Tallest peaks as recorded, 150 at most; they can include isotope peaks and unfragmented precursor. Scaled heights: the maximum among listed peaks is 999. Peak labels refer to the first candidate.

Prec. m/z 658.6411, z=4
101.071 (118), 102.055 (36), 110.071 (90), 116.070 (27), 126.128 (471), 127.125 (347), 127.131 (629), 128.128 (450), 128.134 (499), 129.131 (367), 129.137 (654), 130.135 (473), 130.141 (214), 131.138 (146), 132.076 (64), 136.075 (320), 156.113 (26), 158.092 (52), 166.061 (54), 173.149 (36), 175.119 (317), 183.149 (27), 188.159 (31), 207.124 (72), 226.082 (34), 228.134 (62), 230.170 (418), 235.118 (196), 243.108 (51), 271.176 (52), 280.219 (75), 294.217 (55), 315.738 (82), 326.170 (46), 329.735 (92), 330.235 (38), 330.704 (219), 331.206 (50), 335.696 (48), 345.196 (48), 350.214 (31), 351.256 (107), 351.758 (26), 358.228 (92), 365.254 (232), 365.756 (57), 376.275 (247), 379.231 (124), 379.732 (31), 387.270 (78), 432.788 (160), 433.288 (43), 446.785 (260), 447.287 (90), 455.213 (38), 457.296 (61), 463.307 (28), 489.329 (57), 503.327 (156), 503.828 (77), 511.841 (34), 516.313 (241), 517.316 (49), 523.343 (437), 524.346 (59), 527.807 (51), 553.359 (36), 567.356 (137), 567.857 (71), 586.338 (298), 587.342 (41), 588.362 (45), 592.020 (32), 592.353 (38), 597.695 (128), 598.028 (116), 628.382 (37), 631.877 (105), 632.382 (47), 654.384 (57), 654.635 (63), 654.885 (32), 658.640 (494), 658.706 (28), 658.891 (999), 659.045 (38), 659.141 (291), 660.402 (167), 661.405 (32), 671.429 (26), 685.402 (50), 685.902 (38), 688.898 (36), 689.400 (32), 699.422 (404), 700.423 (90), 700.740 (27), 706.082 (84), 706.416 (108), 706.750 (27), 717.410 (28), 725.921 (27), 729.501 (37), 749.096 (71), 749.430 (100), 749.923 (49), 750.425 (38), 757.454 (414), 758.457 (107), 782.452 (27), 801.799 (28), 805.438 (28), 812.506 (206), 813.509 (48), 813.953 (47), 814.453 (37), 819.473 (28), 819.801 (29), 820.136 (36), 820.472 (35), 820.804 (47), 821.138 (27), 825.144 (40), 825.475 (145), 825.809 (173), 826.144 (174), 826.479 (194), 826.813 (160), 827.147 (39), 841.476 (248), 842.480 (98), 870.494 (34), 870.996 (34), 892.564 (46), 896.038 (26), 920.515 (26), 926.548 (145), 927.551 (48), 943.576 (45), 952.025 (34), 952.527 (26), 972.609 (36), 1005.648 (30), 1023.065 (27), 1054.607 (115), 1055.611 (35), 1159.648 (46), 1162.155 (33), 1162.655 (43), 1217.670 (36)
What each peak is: y1 = 175.119 | y3 = 387.270 | y4 = 516.313 | y7 = 841.476 | y9 2+ = 628.382 | y10 2+ = 685.402 | y11 2+ = 749.923 | y12 2+ = 813.953 | y13 2+ = 870.494 | y14 2+ = 952.025 | y16 2+ = 1023.065 | b1 2+ = 294.217 | b2 2+ = 329.735 | b3 = 729.501 | b3 2+ = 365.254 | b4 = 892.564 | b4 2+ = 446.785 | b5 = 1005.648 | b5 2+ = 503.327 | b6 2+ = 567.356 | b7 2+ = 631.877 | b8 2+ = 688.898 | b9 2+ = 717.410 | b10 2+ = 896.038 | b10 3+ = 597.695 | b13 3+ = 706.082 | b14 3+ = 749.096 | y1-NH3 = 158.092 | y2-NH3 = 271.176 | y12-NH3 2+ = 805.438 | parent-NH3 4+ = 654.384 | parent 4+ = 658.640 | int. PLD = 326.170 | int. PLDE = 455.213 | Q immonium = 101.071 | E immonium = 102.055 | Y immonium = 136.075 | intact tag = 230.170 | tag reporter = 126.128 | tag reporter = 127.125 | tag reporter = 127.131 | tag reporter = 128.128 | tag reporter = 128.134 | tag reporter = 129.131 | tag reporter = 129.137 | tag reporter = 130.135 | tag reporter = 130.141 | tag reporter = 131.138 | b2 2+ iso1 = 330.235 | b3 2+ iso1 = 365.756 | b4 2+ iso1 = 447.287 | b5 2+ iso1 = 503.828 | y4 iso1 = 517.316 | b6 2+ iso1 = 567.857 | b10 3+ iso1 = 598.028 | b7 2+ iso1 = 632.382 | parent-NH3 4+ iso1 = 654.635 | parent-NH3 4+ iso2 = 654.885 | parent 4+ iso1 = 658.891 | parent 4+ iso2 = 659.141 | y10 2+ iso1 = 685.902 | b8 2+ iso1 = 689.400 | b13 3+ iso1 = 706.416 | b13 3+ iso2 = 706.750 | b14 3+ iso1 = 749.430 | y11 2+ iso1 = 750.425 | y12 2+ iso1 = 814.453 | y7 iso1 = 842.480 | y13 2+ iso1 = 870.996 | y14 2+ iso1 = 952.527
Interpretation: (tmt)-K(tmt)AAYLQENGK(tmt)PLDEVLR - secure
Share of listed intensity explained: 62%
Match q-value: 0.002
Protein match: Annexin A1 (Anxa1, P10107)
Location: 81-97
Species: Mus musculus
Precursor neutral mass: 2630.535 Da
Stretches of unproven order: P11-D13, V15-L16

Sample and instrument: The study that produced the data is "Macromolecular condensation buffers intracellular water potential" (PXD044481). Sample organism: Mus musculus. Sample conditions: material: primary lung fibroblasts; tmt channels: control, hypoosmotic, hyperosmotic, low temperature, high temperature (duplicates) mixed in one run. Digestion protease: trypsin. For these measurements the instrument was Q Exactive and fragmentation was done by HCD.